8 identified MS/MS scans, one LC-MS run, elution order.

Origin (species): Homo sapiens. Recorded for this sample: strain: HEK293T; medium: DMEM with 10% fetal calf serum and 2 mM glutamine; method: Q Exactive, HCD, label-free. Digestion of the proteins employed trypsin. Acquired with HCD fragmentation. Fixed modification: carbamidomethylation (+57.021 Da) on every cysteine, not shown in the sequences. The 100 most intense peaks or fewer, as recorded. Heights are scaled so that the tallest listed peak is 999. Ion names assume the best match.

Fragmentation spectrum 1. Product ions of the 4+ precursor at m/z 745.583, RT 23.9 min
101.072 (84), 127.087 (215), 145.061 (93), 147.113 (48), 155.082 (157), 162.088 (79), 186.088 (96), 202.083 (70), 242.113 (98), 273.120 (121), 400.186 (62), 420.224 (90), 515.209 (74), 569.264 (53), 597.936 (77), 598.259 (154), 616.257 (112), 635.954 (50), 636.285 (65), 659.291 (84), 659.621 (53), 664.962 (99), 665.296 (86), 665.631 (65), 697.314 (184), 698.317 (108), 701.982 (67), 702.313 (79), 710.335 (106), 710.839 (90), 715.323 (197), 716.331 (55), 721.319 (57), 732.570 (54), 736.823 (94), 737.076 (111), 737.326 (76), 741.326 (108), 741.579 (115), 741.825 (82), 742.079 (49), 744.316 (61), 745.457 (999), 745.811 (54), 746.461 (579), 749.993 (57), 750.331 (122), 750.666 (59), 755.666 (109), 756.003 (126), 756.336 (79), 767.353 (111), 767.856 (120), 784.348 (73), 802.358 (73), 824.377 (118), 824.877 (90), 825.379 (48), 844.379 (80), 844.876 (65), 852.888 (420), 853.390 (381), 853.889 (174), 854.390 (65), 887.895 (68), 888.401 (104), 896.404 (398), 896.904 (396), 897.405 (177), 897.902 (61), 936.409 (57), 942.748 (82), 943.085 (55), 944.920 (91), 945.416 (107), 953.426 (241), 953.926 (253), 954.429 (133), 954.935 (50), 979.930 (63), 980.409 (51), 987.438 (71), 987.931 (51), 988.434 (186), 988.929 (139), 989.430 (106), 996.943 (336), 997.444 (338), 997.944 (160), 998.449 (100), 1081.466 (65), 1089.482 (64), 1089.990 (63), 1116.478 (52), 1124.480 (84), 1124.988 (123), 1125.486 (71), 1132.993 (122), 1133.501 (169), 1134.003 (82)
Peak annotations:
  147.113 y_1 +K
  420.224 y_3 +SW
  710.335 y_12^2
  767.353 y_13^2 +N
  824.377 y_14^2 +N
  852.888 y_15^2 +G
  896.404 y_16^2 +S
  597.936 y_16^3
  953.426 y_17^2 +N
  635.954 y_17^3
  996.943 y_18^2 +S
  664.962 y_18^3
  1089.482 y_20^2 +GQ
  1132.993 y_21^2 +S
  755.666 y_21^3
  155.082 b_2 +GP
  242.113 b_3 +S
  400.186 b_5 +GT
  515.209 b_6 +D
  616.257 b_7 +T
  715.323 b_8 +V
  802.358 b_9 +S
  987.438 b_11 +GQ
  844.379 y_15-NH3^2
  887.895 y_16-NH3^2
  944.920 y_17-NH3^2
  988.434 y_18-NH3^2
  1124.480 y_21-NH3^2
  697.314 b_8-H2O
  784.348 b_9-H2O
  127.087 a_2
  741.326 prec-NH3^4
  145.061 internal SG
  186.088 internal GQ
  202.083 internal SN
  273.120 internal SGQ
  101.072 immonium Q
  636.285 y_17^3+i
  665.296 y_18^3+i
  665.631 y_18^3+2i
  698.317 b_8-H2O+i
  710.839 y_12^2+i
  716.331 b_8+i
  741.579 prec-NH3^4+i
  741.825 prec-NH3^4+2i
  742.079 prec-NH3^4+3i
  756.003 y_21^3+i
  756.336 y_21^3+2i
  767.856 y_13^2+i
  824.877 y_14^2+i
  825.379 y_14^2+2i
  844.876 y_15-NH3^2+i
  853.390 y_15^2+i
  853.889 y_15^2+2i
  854.390 y_15^2+3i
  888.401 y_16-NH3^2+i
  896.904 y_16^2+i
  897.405 y_16^2+2i
  897.902 y_16^2+3i
  945.416 y_17-NH3^2+i
  953.926 y_17^2+i
  954.429 y_17^2+2i
  954.935 y_17^2+3i
  988.929 y_18-NH3^2+i
  989.430 y_18-NH3^2+2i
  997.444 y_18^2+i
  997.944 y_18^2+2i
  998.449 y_18^2+3i
  1089.990 y_20^2+i
  1124.988 y_21-NH3^2+i
  1125.486 y_21-NH3^2+2i
  1133.501 y_21^2+i
  1134.003 y_21^2+2i
Potential peptides:
1. GPSGTDTVSGQSNSGNNGNNGKEREDSWK: 0.85
2. PGSGTDTVSGQSNSGNNGNNGKEREDSWK: 0.15
The peaks leave doubt about the order of one residue pair.
Explained intensity: 73%; Cleavages seen: 16 of 28; Residues whose order the peaks leave open: G1-P2, G4-T5, G10-Q11, G18-D26, S27-W28

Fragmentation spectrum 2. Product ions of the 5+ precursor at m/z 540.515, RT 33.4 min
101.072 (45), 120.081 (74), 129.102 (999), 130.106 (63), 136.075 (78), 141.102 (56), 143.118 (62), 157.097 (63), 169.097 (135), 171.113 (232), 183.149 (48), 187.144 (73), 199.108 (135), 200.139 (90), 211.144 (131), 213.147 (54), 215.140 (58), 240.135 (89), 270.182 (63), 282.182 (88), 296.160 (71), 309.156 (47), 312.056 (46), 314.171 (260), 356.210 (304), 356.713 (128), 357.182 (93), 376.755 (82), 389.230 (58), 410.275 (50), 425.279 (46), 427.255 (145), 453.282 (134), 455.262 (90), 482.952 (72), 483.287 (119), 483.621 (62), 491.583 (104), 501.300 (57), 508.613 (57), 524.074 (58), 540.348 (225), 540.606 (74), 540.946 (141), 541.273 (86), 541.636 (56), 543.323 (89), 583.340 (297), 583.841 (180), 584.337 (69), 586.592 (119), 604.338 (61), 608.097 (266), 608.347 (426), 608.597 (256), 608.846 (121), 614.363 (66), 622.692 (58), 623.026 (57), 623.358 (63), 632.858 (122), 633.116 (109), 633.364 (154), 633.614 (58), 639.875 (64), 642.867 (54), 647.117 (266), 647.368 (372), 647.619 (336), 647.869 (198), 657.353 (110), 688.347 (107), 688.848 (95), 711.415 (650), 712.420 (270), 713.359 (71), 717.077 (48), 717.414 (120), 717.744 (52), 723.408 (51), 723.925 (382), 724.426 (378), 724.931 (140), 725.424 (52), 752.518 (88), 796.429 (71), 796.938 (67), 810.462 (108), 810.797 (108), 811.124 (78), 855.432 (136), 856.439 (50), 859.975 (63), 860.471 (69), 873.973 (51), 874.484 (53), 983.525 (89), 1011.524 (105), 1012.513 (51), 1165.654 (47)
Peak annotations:
  543.323 y_5
  614.363 y_6 +A
  711.415 y_7 +P
  356.210 y_7^2
  1165.654 y_11
  583.340 y_11^2
  389.230 y_11^3
  639.875 y_12^2 +L
  723.925 y_14^2 +PA
  482.952 y_14^3
  810.462 y_24^3
  171.113 b_2 +LG
  270.182 b_3 +V
  143.118 a_2
  282.182 internal PAL
  410.275 internal KPAL
  455.262 internal PTQK
  101.072 immonium Q
  356.713 y_7^2+i
  483.287 y_14^3+i
  483.621 y_14^3+2i
  583.841 y_11^2+i
  712.420 y_7+i
  724.426 y_14^2+i
  724.931 y_14^2+2i
  810.797 y_24^3+i
Potential peptides:
1. LGVSGSRPEVAAKPALPTQKPAGTLPR: 0.90
Explained intensity: 32%; Cleavages seen: 8 of 26; Residues whose order the peaks leave open: L1-G2, S4-K13, P14-A15, P17-K20, G23-R27

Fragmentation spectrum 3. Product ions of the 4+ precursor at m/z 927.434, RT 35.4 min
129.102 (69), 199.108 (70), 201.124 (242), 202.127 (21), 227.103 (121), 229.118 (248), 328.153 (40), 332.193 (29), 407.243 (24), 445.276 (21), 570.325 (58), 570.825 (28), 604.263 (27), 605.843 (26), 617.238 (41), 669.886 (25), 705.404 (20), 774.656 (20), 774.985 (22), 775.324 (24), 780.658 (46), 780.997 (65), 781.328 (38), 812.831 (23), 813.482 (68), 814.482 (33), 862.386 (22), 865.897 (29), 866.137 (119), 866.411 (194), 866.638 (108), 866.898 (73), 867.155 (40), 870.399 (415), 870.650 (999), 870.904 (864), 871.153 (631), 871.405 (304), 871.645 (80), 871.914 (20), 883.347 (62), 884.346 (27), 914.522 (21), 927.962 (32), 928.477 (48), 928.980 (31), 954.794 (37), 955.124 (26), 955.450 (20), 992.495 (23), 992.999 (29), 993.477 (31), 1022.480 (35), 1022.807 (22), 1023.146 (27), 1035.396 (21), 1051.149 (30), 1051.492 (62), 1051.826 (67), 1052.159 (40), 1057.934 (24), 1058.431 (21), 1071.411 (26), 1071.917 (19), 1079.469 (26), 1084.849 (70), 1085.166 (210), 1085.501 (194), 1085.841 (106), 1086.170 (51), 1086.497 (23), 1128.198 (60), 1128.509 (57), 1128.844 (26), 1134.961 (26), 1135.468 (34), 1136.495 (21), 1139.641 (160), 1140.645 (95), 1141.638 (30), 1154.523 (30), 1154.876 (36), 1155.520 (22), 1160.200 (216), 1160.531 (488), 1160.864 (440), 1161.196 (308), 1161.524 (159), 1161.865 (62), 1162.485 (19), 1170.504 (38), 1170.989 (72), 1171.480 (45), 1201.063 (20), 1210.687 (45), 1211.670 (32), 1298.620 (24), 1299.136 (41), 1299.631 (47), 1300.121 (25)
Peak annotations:
  332.193 y_3 +GQK
  445.276 y_4 +L
  813.482 y_8
  407.243 y_8^2
  914.522 y_9 +T
  1139.641 y_11 +PQ
  570.325 y_11^2
  1210.687 y_12 +A
  605.843 y_12^2
  669.886 y_13^2 +K
  705.404 y_14^2 +A
  992.495 y_19^2
  1298.620 y_24^2
  954.794 y_26^3 +EH
  1051.149 y_29^3 +SSD
  1084.849 y_30^3 +T
  1160.200 y_32^3 +PE
  870.399 y_32^4
  229.118 b_2 +VE
  129.102 y_1-H2O
  201.124 a_2
  617.238 internal PETSSD
  202.127 a_2+i
  570.825 y_11^2+i
  814.482 y_8+i
  870.650 y_32^4+i
  870.904 y_32^4+2i
  871.153 y_32^4+3i
  955.124 y_26^3+i
  955.450 y_26^3+2i
  992.999 y_19^2+i
  1051.492 y_29^3+i
  1051.826 y_29^3+2i
  1052.159 y_29^3+3i
  1140.645 y_11+i
  1160.531 y_32^3+i
  1160.864 y_32^3+2i
  1161.196 y_32^3+3i
Potential peptides:
1. VEPETSSDEHPVQCQENSDEAKAPQTPSALLGQK: 0.90
Explained intensity: 64%; Cleavages seen: 14 of 33; Residues whose order the peaks leave open: V1-E2, P3-E4, S6-D8, E9-H10, P11-Q15, E16-E20, P24-Q25, P27-L30, G32-K34

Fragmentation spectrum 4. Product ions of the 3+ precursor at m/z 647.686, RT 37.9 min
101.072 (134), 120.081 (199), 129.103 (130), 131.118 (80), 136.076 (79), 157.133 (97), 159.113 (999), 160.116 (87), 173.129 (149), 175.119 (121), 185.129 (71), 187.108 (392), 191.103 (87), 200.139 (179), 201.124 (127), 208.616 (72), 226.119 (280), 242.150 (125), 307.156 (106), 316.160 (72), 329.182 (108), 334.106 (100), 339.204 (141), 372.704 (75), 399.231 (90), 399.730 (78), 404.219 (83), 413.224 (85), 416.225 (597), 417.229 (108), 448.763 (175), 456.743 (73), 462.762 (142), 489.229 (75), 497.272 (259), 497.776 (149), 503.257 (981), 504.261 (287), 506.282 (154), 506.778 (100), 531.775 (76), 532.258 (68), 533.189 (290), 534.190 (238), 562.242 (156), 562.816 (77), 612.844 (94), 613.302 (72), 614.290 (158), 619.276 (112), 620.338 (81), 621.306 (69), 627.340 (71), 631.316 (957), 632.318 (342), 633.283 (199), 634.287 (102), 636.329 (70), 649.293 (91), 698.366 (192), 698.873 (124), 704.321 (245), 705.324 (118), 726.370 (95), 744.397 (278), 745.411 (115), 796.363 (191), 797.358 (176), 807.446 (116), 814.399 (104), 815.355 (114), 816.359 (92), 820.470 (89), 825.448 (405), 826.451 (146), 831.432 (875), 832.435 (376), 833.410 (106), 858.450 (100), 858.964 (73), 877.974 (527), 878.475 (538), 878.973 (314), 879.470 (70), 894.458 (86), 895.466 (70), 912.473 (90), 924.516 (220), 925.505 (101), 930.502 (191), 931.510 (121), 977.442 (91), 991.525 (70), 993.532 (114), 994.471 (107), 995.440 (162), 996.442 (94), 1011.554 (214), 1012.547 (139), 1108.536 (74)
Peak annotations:
  175.119 y_1 +R
  416.225 y_4 +PGS
  208.616 y_4^2
  503.257 y_5 +S
  631.316 y_6 +Q
  316.160 y_6^2
  744.397 y_7 +L
  372.704 y_7^2
  831.432 y_8 +S
  930.502 y_9 +V
  877.974 y_17^2
  187.108 b_2 +SV
  825.448 b_8
  413.224 b_8^2
  912.473 b_9 +S
  456.743 b_9^2
  1011.554 b_10 +V
  506.282 b_10^2
  613.302 y_6-H2O
  614.290 y_6-NH3
  307.156 y_6-H2O^2
  814.399 y_8-NH3
  506.778 y_10-NH3^2
  404.219 b_8-H2O^2
  894.458 b_9-H2O
  993.532 b_10-H2O
  497.272 b_10-H2O^2
  159.113 a_2
  173.129 internal SL-CO
  201.124 internal SL
  226.119 internal PQ
  242.150 internal QI
  329.182 internal SLQ
  339.204 internal PQI
  101.072 immonium Q
  160.116 a_2+i
  417.229 y_4+i
  497.776 b_10-H2O^2+i
  504.261 y_5+i
  632.318 y_6+i
  826.451 b_8+i
  832.435 y_8+i
  878.475 y_17^2+i
  878.973 y_17^2+2i
  879.470 y_17^2+3i
  895.466 b_9-H2O+i
  931.510 y_9+i
Potential peptides:
1. SVPQIKN[+0.9840]GSVVSLQSPGSR: 0.85
2. SVPQ[+0.9840]IKNGSVVSLQSPGSR: 0.10
The doubt is over which residue is modified.
Explained intensity: 65%; Cleavages seen: 10 of 18; Residues whose order the peaks leave open: S1-V2, P3-G8, P16-S18

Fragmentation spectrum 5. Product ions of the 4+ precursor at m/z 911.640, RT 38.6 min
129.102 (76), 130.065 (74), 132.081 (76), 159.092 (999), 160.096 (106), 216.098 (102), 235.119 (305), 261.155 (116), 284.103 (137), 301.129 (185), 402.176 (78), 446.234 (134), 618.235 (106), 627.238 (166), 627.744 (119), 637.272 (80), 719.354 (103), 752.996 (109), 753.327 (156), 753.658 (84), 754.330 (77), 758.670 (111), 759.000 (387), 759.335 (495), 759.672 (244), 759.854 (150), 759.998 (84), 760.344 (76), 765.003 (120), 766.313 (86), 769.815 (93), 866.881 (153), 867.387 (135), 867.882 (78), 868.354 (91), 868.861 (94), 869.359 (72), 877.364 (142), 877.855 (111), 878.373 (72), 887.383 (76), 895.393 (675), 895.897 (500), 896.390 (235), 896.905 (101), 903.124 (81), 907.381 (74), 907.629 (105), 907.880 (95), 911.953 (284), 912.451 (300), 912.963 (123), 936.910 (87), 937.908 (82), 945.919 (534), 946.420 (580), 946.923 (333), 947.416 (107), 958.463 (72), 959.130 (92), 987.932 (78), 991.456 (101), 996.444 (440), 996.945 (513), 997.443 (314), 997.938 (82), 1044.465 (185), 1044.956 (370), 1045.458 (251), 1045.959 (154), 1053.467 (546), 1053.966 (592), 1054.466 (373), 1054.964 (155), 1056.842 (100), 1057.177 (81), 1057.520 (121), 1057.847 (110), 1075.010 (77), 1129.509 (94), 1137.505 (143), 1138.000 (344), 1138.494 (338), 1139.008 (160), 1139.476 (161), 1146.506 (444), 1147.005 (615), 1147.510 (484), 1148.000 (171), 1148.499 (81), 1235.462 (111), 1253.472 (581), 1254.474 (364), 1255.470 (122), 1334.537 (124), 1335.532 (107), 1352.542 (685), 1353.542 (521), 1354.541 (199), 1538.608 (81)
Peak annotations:
  261.155 y_3 +GGK
  446.234 y_5 +GQ
  719.354 y_7 +SW
  991.456 y_10 +NSA
  866.881 y_18^2
  895.393 y_19^2 +G
  945.919 y_20^2 +T
  996.444 y_21^2 +T
  1053.467 y_22^2 +N
  1146.506 y_23^2 +W
  235.119 b_2 +HP
  637.272 b_5 +SWE
  766.313 b_6 +E
  1253.472 b_11
  627.238 b_11^2
  1352.542 b_12 +V
  1538.608 b_13 +W
  769.815 b_13^2
  877.364 b_15^2 +NT
  129.102 y_1-H2O
  936.910 y_20-H2O^2
  1044.465 y_22-H2O^2
  1044.956 y_22-NH3^2
  1137.505 y_23-H2O^2
  1138.000 y_23-NH3^2
  1235.462 b_11-H2O
  618.235 b_11-H2O^2
  1334.537 b_12-H2O
  868.354 b_15-H2O^2
  907.381 prec-NH3^4
  216.098 internal NT
  301.129 internal WN
  402.176 internal WNT
  159.092 immonium W
  160.096 immonium W+i
  627.744 b_11^2+i
  867.387 y_18^2+i
  867.882 y_18^2+2i
  868.861 b_15-H2O^2+i
  869.359 b_15-H2O^2+2i
  895.897 y_19^2+i
  896.390 y_19^2+2i
  907.629 prec-NH3^4+i
  907.880 prec-NH3^4+2i
  946.420 y_20^2+i
  946.923 y_20^2+2i
  996.945 y_21^2+i
  997.443 y_21^2+2i
  997.938 y_21^2+3i
  1045.458 y_22-NH3^2+i
  1045.959 y_22-NH3^2+2i
  1053.966 y_22^2+i
  1054.466 y_22^2+2i
  1054.964 y_22^2+3i
  1138.494 y_23-NH3^2+i
  1147.005 y_23^2+i
  1147.510 y_23^2+2i
  1254.474 b_11+i
  1255.470 b_11+2i
  1335.532 b_12-H2O+i
  1353.542 b_12+i
  1354.541 b_12+2i
Potential peptides:
1. HPSWEEEEDGGVWNTTGSQGSASSHNSASWGQGGK: 0.99
Explained intensity: 76%; Cleavages seen: 14 of 34; Residues whose order the peaks leave open: H1-P2, S3-E5, E7-G11, S18-H25, N26-A28, S29-W30, G31-Q32, G33-K35

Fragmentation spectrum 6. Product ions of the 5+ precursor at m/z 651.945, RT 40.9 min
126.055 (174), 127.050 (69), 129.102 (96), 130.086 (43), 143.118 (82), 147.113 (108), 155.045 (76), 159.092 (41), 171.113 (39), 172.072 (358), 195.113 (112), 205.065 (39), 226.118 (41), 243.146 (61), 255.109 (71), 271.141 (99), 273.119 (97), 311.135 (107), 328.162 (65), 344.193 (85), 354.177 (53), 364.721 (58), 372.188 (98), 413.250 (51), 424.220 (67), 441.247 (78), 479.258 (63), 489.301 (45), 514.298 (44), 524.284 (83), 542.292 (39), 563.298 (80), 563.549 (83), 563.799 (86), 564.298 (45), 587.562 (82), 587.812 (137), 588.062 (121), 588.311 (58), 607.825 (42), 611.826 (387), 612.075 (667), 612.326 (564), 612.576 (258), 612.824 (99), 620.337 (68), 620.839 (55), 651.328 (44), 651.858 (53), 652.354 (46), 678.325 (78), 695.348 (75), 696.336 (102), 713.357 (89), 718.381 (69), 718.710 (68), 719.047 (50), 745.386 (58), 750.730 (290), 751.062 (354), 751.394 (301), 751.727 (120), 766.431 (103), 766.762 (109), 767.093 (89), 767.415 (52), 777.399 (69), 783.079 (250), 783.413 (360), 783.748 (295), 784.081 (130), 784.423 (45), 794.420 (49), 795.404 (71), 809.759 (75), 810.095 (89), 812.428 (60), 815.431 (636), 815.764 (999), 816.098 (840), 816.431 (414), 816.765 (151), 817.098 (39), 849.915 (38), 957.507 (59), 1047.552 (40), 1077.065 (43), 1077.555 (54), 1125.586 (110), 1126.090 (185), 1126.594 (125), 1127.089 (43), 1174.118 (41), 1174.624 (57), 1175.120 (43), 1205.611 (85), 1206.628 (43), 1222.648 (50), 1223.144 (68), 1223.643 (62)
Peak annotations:
  147.113 y_1 +K
  489.301 y_5
  1047.552 y_9
  524.284 y_9^2
  1205.611 y_11 +GT
  1077.065 y_19^2
  718.381 y_19^3
  1125.586 y_20^2 +P
  750.730 y_20^3
  1174.118 y_21^2 +P
  783.079 y_21^3
  1222.648 y_22^2 +P
  815.431 y_22^3
  172.072 b_2 +GN
  271.141 b_3 +V
  328.162 b_4 +G
  441.247 b_5 +I
  713.357 b_9
  812.428 b_10 +V
  129.102 y_1-H2O
  130.086 y_1-NH3
  364.721 y_7-H2O^2
  155.045 b_2-NH3
  311.135 b_4-NH3
  424.220 b_5-NH3
  695.348 b_9-H2O
  696.336 b_9-NH3
  794.420 b_10-H2O
  795.404 b_10-NH3
  243.146 a_3
  413.250 a_5
  143.118 internal GI-CO
  171.113 internal GI
  195.113 internal PP
  273.119 internal GGSA
  159.092 immonium W
  718.710 y_19^3+i
  719.047 y_19^3+2i
  751.062 y_20^3+i
  751.394 y_20^3+2i
  751.727 y_20^3+3i
  783.413 y_21^3+i
  783.748 y_21^3+2i
  784.081 y_21^3+3i
  815.764 y_22^3+i
  816.098 y_22^3+2i
  816.431 y_22^3+3i
  1126.090 y_20^2+i
  1126.594 y_20^2+2i
  1127.089 y_20^2+3i
  1174.624 y_21^2+i
  1175.120 y_21^2+2i
  1223.144 y_22^2+i
  1223.643 y_22^2+2i
Potential peptides:
1. GNVGIGGSAVPPPPIKHNMNIGTWDEKGSVVK: 0.99
Explained intensity: 63%; Cleavages seen: 13 of 31; Residues whose order the peaks leave open: G1-N2, G6-A9, P14-I21, G22-T23, W24-K27, G28-V31

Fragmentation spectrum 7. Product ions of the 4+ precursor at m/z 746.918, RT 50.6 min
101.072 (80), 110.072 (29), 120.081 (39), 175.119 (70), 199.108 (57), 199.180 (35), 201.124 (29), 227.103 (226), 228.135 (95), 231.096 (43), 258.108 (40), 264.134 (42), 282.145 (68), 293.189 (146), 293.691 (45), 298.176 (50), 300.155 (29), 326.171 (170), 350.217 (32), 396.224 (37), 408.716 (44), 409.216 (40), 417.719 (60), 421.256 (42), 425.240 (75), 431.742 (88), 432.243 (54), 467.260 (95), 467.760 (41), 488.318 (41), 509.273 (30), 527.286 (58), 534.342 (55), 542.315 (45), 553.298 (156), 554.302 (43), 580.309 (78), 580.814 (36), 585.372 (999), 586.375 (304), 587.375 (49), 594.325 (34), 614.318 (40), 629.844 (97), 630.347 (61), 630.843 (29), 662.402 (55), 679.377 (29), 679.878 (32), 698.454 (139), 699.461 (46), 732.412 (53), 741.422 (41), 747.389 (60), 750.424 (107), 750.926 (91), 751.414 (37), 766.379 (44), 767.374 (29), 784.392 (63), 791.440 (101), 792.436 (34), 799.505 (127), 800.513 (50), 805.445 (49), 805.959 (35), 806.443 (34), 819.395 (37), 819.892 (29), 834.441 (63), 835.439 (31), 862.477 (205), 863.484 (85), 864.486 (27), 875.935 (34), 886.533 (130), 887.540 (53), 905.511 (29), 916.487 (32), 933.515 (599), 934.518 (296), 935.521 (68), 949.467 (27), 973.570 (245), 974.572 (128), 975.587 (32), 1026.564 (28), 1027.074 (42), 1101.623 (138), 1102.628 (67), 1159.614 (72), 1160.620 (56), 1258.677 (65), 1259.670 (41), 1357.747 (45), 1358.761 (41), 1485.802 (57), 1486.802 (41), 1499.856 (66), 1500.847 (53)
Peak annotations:
  175.119 y_1 +R
  488.318 y_4 +SLL
  585.372 y_5 +P
  293.189 y_5^2
  698.454 y_6 +I
  799.505 y_7 +T
  886.533 y_8 +S
  973.570 y_9 +S
  1101.623 y_10 +Q
  1499.856 y_14
  750.424 y_14^2
  1026.564 y_19^2
  350.217 b_3 +VLH
  421.256 b_4 +A
  534.342 b_5 +L
  662.402 b_6 +Q
  791.440 b_7 +E
  396.224 b_7^2
  862.477 b_8 +A
  431.742 b_8^2
  933.515 b_9 +A
  467.260 b_9^2
  1159.614 b_11 +PE
  580.309 b_11^2
  1258.677 b_12 +V
  629.844 b_12^2
  1357.747 b_13 +V
  679.377 b_13^2
  1485.802 b_14 +Q
  542.315 y_10-H2O^2
  741.422 y_14-H2O^2
  805.445 y_15-H2O^2
  916.487 b_9-NH3
  199.108 internal PT
  201.124 internal TV
  227.103 internal PE
  228.135 internal VQ
  258.108 internal QE
  282.145 internal PTT-H2O
  298.176 internal IPS
  300.155 internal PTT
  326.171 internal PEV
  425.240 internal PEVV
  553.298 internal PEVVQ
  614.318 internal PTTVQS
  101.072 immonium Q
  110.072 immonium H
  293.691 y_5^2+i
  432.243 b_8^2+i
  467.760 b_9^2+i
  554.302 internal PEVVQ+i
  580.814 b_11^2+i
  586.375 y_5+i
  587.375 y_5+2i
  630.347 b_12^2+i
  630.843 b_12^2+2i
  679.878 b_13^2+i
  699.461 y_6+i
  750.926 y_14^2+i
  800.513 y_7+i
  863.484 b_8+i
  864.486 b_8+2i
  887.540 y_8+i
  934.518 b_9+i
  935.521 b_9+2i
  974.572 y_9+i
  1027.074 y_19^2+i
  1102.628 y_10+i
  1160.620 b_11+i
  1259.670 b_12+i
  1358.761 b_13+i
  1486.802 b_14+i
  1500.847 y_14+i
Potential peptides:
1. VLHALQEAAPEVVQPTTVQSSTIPSLLR: 0.99
Explained intensity: 87%; Cleavages seen: 19 of 27; Residues whose order the peaks leave open: V1-H3, P10-E11, P15-V18, S25-L27

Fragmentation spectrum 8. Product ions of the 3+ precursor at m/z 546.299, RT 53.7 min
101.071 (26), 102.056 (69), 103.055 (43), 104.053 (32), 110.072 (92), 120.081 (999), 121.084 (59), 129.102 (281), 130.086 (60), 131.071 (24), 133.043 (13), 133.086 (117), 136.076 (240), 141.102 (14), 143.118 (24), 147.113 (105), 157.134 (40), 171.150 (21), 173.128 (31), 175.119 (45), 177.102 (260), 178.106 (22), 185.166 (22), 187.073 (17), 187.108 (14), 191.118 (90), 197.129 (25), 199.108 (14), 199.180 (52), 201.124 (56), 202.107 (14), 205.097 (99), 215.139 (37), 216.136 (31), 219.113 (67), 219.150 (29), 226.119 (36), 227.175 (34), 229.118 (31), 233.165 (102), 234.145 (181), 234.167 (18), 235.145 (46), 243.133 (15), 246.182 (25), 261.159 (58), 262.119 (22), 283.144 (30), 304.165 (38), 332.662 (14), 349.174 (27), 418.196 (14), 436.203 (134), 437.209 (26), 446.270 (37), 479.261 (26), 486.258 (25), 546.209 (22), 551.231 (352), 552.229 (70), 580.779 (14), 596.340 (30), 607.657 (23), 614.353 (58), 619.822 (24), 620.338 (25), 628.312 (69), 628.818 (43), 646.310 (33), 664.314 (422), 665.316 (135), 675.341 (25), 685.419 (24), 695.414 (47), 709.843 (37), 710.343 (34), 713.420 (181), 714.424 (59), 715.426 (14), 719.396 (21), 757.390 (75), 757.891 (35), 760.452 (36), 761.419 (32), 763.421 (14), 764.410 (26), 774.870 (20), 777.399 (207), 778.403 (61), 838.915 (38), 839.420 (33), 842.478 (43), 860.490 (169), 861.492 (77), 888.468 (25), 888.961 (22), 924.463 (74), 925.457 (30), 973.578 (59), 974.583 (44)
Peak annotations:
  147.113 y_1 +K
  234.145 y_2 +S
  349.174 y_3 +D
  436.203 y_4 +S
  551.231 y_5 +D
  664.314 y_6 +L
  332.662 y_6^2
  777.399 y_7 +L
  924.463 y_8 +F
  614.353 b_6
  713.420 b_7 +V
  860.490 b_8 +F
  973.578 b_9 +L
  129.102 y_1-H2O
  130.086 y_1-NH3
  216.136 y_2-H2O
  418.196 y_4-H2O
  646.310 y_6-H2O
  596.340 b_6-H2O
  695.414 b_7-H2O
  842.478 b_8-H2O
  187.073 internal EG
  187.108 internal SV
  199.180 internal LL-CO
  201.124 internal LD-CO
  215.139 internal LE-CO
  227.175 internal LL
  229.118 internal LD
  233.165 internal FL-CO
  243.133 internal LE
  261.159 internal FL
  102.056 immonium E
  120.081 immonium F
  121.084 immonium F+i
  234.167 internal FL-CO+i
  437.209 y_4+i
  552.229 y_5+i
  665.316 y_6+i
  714.424 b_7+i
  715.426 b_7+2i
  778.403 y_7+i
  861.492 b_8+i
  974.583 b_9+i
Potential peptides:
1. VKLEGSVFLLDSDSK: 0.99
Explained intensity: 65%; Cleavages seen: 9 of 14; Residues whose order the peaks leave open: V1-S6